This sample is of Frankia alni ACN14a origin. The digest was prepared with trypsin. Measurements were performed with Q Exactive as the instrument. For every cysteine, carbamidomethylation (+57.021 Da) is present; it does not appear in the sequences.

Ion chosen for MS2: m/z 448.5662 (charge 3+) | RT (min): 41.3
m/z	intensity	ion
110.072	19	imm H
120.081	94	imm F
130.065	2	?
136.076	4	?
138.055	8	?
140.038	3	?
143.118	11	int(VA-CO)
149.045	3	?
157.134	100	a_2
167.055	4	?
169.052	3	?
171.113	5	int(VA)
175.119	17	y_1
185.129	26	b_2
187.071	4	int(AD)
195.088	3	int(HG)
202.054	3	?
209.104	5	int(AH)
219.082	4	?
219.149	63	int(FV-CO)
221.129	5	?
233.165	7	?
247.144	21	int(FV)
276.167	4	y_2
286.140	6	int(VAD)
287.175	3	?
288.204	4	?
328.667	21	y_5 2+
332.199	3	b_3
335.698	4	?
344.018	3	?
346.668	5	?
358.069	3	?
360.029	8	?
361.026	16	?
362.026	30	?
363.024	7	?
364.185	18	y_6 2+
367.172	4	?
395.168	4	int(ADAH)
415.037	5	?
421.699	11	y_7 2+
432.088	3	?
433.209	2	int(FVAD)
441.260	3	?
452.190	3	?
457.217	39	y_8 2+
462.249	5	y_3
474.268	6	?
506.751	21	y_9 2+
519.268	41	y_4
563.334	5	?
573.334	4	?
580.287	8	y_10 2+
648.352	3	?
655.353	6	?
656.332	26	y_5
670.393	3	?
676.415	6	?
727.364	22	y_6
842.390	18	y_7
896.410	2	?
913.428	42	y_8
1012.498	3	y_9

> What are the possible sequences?
ALFVADAHGWTR
Confidence: very strong
Apparently also in the isolation window: RLGNVDIVGELR [z=3] - 288.20 y_2 | 441.26 b_4 | 474.27 y_4 | 573.33 y_5 | 655.35 b_6